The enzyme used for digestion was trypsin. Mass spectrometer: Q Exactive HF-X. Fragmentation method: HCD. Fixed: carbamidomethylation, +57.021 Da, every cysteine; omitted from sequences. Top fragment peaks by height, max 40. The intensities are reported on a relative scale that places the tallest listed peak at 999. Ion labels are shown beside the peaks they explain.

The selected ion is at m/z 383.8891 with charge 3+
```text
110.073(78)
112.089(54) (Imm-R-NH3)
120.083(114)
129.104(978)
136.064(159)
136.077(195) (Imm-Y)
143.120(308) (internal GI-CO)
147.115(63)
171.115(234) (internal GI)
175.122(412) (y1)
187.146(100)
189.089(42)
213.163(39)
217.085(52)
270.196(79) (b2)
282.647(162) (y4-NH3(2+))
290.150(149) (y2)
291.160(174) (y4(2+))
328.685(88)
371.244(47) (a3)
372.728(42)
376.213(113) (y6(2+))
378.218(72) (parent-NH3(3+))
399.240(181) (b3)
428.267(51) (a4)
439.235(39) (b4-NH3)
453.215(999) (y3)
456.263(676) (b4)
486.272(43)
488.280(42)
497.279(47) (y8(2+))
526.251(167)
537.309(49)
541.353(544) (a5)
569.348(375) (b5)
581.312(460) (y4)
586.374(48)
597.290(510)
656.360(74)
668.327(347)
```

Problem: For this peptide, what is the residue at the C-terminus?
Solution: R (arginine).

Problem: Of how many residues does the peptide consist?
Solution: It has 9 residues.

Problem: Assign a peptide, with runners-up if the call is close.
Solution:
* RLEGIKYDR (99%)

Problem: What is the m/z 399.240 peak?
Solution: The ion b3 gives the peak at m/z 399.240; it corresponds to the first 3 residues (RLE), charge 1+.

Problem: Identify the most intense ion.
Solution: What appears at m/z 453.215 is y3, namely the last 3 residues (YDR), charge 1+.

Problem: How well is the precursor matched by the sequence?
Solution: The calculated value is m/z 383.8840, and the resulting error is +13.3 ppm.

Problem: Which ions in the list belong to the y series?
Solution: y1, y2, y3, y4, y6 and y8.